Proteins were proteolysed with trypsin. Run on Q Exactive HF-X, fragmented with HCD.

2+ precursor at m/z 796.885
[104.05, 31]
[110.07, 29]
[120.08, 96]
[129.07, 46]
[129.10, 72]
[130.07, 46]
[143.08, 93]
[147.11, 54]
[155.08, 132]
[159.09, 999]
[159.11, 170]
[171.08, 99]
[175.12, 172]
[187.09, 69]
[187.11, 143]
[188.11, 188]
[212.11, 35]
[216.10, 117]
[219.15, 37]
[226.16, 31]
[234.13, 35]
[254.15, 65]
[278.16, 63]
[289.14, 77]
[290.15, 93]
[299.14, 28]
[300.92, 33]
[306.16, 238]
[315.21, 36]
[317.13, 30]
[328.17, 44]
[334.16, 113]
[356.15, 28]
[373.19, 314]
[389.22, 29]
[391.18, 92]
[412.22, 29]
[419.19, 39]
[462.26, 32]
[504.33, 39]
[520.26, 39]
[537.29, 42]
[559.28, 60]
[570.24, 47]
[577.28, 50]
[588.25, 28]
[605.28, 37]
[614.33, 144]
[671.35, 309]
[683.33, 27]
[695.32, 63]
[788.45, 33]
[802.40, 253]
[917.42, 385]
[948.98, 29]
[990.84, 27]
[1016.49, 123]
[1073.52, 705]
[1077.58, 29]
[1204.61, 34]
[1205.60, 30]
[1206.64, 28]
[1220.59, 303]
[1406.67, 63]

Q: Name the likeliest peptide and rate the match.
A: SVWFGVDMGPQVDR 90%

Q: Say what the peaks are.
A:
104.05 M immonium
120.08 F immonium
155.08 int. GP
159.09 W immonium
159.11 a2
175.12 y1
187.11 b2
290.15 y2
306.16 int. WF-28
334.16 int. WF
373.19 b3
389.22 y3
391.18 int. WFG
419.19 int. FGVD
520.26 b4
559.28 b5-18
577.28 b5
614.33 y5
671.35 y6
695.32 y12-17^2
802.40 y7
917.42 y8
1016.49 y9
1073.52 y10
1220.59 y11
1406.67 y12

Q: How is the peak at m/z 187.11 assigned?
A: For m/z 187.11, the assignment is b2: the first 2 residues (SV), charge 1+.